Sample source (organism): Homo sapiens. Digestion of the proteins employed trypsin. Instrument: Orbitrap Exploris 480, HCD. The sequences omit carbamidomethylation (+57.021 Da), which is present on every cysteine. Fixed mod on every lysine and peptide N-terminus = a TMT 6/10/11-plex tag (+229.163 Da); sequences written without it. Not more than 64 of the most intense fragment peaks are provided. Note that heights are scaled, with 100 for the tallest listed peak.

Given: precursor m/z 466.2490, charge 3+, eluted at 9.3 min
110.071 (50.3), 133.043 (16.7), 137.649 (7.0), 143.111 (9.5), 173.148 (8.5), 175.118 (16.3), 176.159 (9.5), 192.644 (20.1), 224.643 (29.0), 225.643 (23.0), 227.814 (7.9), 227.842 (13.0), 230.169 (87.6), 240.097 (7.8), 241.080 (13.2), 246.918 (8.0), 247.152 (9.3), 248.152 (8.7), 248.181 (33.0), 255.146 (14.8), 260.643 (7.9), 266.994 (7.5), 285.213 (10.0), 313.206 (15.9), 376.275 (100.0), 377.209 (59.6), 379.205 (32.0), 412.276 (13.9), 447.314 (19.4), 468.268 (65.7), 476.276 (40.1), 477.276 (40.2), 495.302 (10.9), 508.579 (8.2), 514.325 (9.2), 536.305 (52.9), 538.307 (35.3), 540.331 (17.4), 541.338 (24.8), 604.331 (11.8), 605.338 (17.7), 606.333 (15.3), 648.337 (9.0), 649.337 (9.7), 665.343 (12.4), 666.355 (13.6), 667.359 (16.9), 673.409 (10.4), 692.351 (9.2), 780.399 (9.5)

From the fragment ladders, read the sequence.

With m/z 466.2490 and charge 3+, the precursor has a neutral mass of 1395.725 Da.

y ladder as read from the C-terminus, with water plus a proton (19.018) as the base:
y1 376.275: +357.257 = K(+229.16)
y2 536.305: +160.030 = C(+57.02)
y3 665.343: +129.038 = E
Gap between the last y ion and the whole peptide (MH+): 731.39 = residues left unassigned

Starting from a proton (1.007), the b series reads from the N-terminus:
b1 377.209: +376.202 = M(+15.99) with the terminal +229.16
b2 476.276: +99.067 = V
b3 604.331: +128.055 = Q

Across the two ladders, b 604.331 to the complement of y 665.343: 128.07 = Q

Record: peptide M(+15.99)VQQECK, matched; mass 1395.726 Da, calculated.

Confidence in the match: firm
Peak assignments: {"133.043": "imm(C(cam))", "230.169": "cleaved tag", "376.275": "y1", "377.209": "b1", "412.276": "b2-CH4SO", "476.276": "b2", "536.305": "y2", "540.331": "b3-CH4SO", "604.331": "b3", "665.343": "y3"}